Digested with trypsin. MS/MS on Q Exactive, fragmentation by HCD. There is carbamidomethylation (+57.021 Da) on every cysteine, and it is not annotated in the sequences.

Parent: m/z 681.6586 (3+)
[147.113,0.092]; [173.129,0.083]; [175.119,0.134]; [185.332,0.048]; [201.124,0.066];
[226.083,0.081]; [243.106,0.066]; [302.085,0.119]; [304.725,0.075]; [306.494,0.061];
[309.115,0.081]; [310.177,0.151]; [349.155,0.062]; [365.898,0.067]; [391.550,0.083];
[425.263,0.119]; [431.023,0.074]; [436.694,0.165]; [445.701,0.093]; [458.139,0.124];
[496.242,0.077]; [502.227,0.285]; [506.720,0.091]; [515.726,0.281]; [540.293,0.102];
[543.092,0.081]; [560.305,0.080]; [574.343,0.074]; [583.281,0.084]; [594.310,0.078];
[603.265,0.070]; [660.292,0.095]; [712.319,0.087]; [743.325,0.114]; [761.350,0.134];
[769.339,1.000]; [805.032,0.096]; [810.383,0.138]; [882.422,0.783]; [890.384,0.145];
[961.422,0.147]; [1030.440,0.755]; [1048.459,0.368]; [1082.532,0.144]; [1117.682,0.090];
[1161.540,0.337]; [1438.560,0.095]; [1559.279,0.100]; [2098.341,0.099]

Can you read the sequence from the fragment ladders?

Neutral precursor mass: 2041.954 Da, from m/z 681.6586 at charge 3+.

Series: y; read from: C-terminus; start: water plus a proton (19.018):
y1 147.113: +128.095 = K
y2 310.177: +163.064 = Y
y ion 496.242: +186.065 = possibly W, or A + D, or E + G
y ion 583.281: +87.039 = S
y ion 712.319: +129.038 = E
y ion 769.339: +57.020 = G
y ion 882.422: +113.083 = L/I
y ion 1082.532: +200.110 = possibly L/I + S, or T + V
Going from the last y ion to the whole peptide (MH+): 960.43 = an unassigned stretch

b series, N-terminal end first, starting from the mass of a proton (1.007):
b ion 502.227: +501.220 = an unassigned stretch
b ion 603.265: +101.038 = T
b ion 660.292: +57.027 = G
b ion 761.350: +101.058 = T
b ion 890.384: +129.034 = E
b ion 961.422: +71.038 = A
b ion 1048.459: +87.037 = S
b ion 1161.540: +113.081 = L/I

From these steps alone: [501.220]TGTEASLLGES[186.065]YK. L stands for leucine or isoleucine, which have the same mass.

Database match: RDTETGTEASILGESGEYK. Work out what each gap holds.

Gap 501.220 -> RDTE (501.218)
Gap 186.065 -> GE (186.064)
Total: 2041.944 Da calculated, 2041.954 Da from the precursor.

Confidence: very strong
Peak assignments: 147.113 y1; 310.177 y2; 496.242 y4; 583.281 y5; 712.319 y6; 769.339 y7; 882.422 y8; 1082.532 y10; 502.227 b4; 603.265 b5; 660.292 b6; 761.350 b7; 890.384 b8; 445.701 b8^2; 961.422 b9; 1048.459 b10; 1161.540 b11; 243.106 b4-17^2; 743.325 b7-18; 436.694 b8-18^2; 1030.440 b10-18; 515.726 b10-18^2; 173.129 int. SI-28; 201.124 int. SI